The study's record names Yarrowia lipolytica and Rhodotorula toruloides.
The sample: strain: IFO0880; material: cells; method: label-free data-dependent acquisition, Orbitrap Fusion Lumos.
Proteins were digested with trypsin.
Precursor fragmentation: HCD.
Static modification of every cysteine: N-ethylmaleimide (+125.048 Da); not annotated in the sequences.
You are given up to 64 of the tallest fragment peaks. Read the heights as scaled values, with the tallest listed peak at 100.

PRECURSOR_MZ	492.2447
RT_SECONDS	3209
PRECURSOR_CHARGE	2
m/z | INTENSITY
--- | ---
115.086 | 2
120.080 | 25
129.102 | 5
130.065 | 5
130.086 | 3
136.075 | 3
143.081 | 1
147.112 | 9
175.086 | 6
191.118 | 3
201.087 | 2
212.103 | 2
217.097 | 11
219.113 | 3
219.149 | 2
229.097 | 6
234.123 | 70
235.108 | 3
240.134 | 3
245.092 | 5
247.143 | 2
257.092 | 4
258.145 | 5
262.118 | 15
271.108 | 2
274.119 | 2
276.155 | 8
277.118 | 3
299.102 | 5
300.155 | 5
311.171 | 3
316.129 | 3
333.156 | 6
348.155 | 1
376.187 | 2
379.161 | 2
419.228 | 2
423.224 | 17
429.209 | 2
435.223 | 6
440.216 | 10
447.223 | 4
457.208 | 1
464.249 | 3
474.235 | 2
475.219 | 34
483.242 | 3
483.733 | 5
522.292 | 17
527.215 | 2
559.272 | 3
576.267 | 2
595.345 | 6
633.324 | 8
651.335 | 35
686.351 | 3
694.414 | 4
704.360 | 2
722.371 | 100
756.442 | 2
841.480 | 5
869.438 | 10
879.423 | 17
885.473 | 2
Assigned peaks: y6 = 722.37, a2 = 234.12, y5 = 651.34, immonium F = 120.08, y3 = 423.22, y4 = 522.29, b2 = 262.12, y7 = 869.44, y1 = 147.11, y2 = 276.16, y5-18 = 633.32, b3 = 333.16, y7(2+) = 435.22, y1-18 = 129.10, b2-17 = 245.09, y2-18 = 258.15, internal AEV = 300.16, p-17(2+) = 483.73, internal FAEV = 447.22, b3-17 = 316.13, y1-17 = 130.09, internal FA-28 = 191.12, p-18(2+) = 483.24, internal FA = 219.11, internal FE = 277.12, internal VF-28 = 219.15, internal AE = 201.09, y6-18 = 704.36, internal EVF = 376.19, internal VF = 247.14, internal FAE = 348.16
Assignment: NFAEVFEK
Confidence: very high
Theoretical neutral mass: 982.4760 Da; Mass error: -1.2 ppm; Explained intensity: 71%; Backbone bonds with an ion: 7 of 7; Precursor neutral mass: 982.475 Da; Order not fixed by the main ion series: none